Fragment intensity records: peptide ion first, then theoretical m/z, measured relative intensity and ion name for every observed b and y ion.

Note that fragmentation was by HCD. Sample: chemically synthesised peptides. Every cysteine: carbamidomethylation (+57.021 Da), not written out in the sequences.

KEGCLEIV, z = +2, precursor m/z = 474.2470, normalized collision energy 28
118.086 , 40 = y1
231.170 , 19 = y2
258.145 , 7 = b2
294.644 , 3 = b5^2
359.165 , 6 = b6^2
475.197 , 9 = b4
588.281 , 18 = b5
717.324 , 100 = b6
830.408 , 52 = b7

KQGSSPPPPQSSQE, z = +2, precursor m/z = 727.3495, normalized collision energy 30
276.119 , 53 = y2
314.182 , 21 = b3
341.680 , 22 = b7^2
363.151 , 36 = y3
401.214 , 25 = b4
450.183 , 26 = y4
488.246 , 100 = b5
502.762 , 37 = b10^2
546.278 , 29 = b11^2
585.299 , 35 = b6
653.823 , 34 = b13^2
675.294 , 54 = y6
682.352 , 70 = b7
772.347 , 88 = y7
779.405 , 35 = b8
869.400 , 55 = y8
966.453 , 92 = y9
1004.516 , 74 = b10
1091.548 , 28 = b11
1178.580 , 57 = b12

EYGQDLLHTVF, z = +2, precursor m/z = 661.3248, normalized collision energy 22
166.086 , 100 = y1
265.155 , 13 = y2
293.113 , 28 = b2
366.202 , 4 = y3
478.193 , 6 = b4
503.261 , 30 = y4
515.272 , 7 = y9^2
529.251 , 18 = b9^2
578.785 , 66 = b10^2
596.803 , 10 = y10^2
616.345 , 23 = y5
706.304 , 5 = b6
729.429 , 17 = y6
819.388 , 8 = b7
844.456 , 41 = y7
956.447 , 7 = b8
972.515 , 11 = y8
1029.536 , 70 = y9
1057.495 , 16 = b9
1156.563 , 23 = b10

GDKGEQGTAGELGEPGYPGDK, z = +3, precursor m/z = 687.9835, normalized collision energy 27
147.113 , 3 = y1
262.140 , 2 = y2
319.161 , 2 = y3
358.172 , 1 = b4
367.179 , 51 = y7^2
416.214 , 56 = y4
422.693 , 1 = b9^2
451.204 , 2 = b10^2
460.211 , 1 = y9^2
487.215 , 5 = b5
515.725 , 8 = b11^2
516.753 , 2 = y10^2
572.267 , 4 = b12^2
579.277 , 4 = y5
600.778 , 4 = b13^2
615.273 , 7 = b6
636.299 , 9 = y6
665.299 , 5 = b14^2
672.295 , 2 = b7
733.352 , 100 = y7
773.342 , 6 = b8
823.868 , 2 = b17^2
844.380 , 11 = b9
862.394 , 7 = y8
901.401 , 8 = b10
919.416 , 46 = y9
1030.444 , 25 = b11
1032.500 , 8 = y10
1143.528 , 5 = b12
1161.542 , 1 = y11
1200.549 , 4 = b13
1218.564 , 3 = y12
1329.592 , 9 = b14

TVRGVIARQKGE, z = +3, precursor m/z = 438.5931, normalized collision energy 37
148.060 , 70 = y1
201.123 , 13 = b2
205.082 , 38 = y2
257.161 , 11 = b5^2
333.177 , 12 = y3
344.690 , 3 = y6^2
349.221 , 2 = b7^2
357.224 , 12 = b3
401.233 , 5 = y7^2
414.246 , 19 = b4
427.272 , 53 = b8^2
461.235 , 3 = y4
479.277 , 5 = y9^2
491.301 , 31 = b9^2
513.314 , 100 = b5
555.349 , 65 = b10^2
557.328 , 9 = y10^2
583.859 , 19 = b11^2
606.862 , 8 = y11^2
617.337 , 11 = y5
626.398 , 21 = b6
688.374 , 37 = y6
697.436 , 9 = b7
801.458 , 12 = y7
853.537 , 2 = b8
900.526 , 1 = y8
957.548 , 3 = y9